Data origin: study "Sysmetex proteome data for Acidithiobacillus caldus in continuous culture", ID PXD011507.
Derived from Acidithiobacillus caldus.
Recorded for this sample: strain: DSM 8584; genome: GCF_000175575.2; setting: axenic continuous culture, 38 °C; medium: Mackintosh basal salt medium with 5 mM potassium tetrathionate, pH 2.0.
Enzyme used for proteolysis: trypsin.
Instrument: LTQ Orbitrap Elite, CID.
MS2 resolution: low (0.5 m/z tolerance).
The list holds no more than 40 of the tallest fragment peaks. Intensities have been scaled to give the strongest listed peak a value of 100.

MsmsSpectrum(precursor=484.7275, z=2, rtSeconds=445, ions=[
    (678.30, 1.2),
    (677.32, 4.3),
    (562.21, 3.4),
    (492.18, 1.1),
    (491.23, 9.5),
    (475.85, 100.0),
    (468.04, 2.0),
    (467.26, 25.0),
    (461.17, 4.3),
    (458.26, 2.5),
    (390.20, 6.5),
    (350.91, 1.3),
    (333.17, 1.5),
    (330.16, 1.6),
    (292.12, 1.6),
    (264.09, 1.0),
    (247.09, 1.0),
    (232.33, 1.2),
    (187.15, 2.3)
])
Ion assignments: a_2 (264.09) | b_2 (292.12) | y_3 (333.17) | y_4 (390.20) | b_4-NH3 (461.17) | prec-H2O^2 (475.85) | y_5 (491.23) | y_5 M+1 (492.18) | b_5-NH3 (562.21) | y_7 (677.32) | y_7 M+1 (678.30)
Potential peptides:
- QYGETGTGR (very high, 99%)
Mods: none | Calculated mass: 967.4359 Da | Matched intensity: 78% | Bond coverage: 4 of 8 | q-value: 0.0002 | Protein: Phosphoribulokinase (BAE27_08340, A0A1E7YM60) | Position in protein: 85-93 | Organism: Acidithiobacillus caldus | Neutral mass: 967.440 Da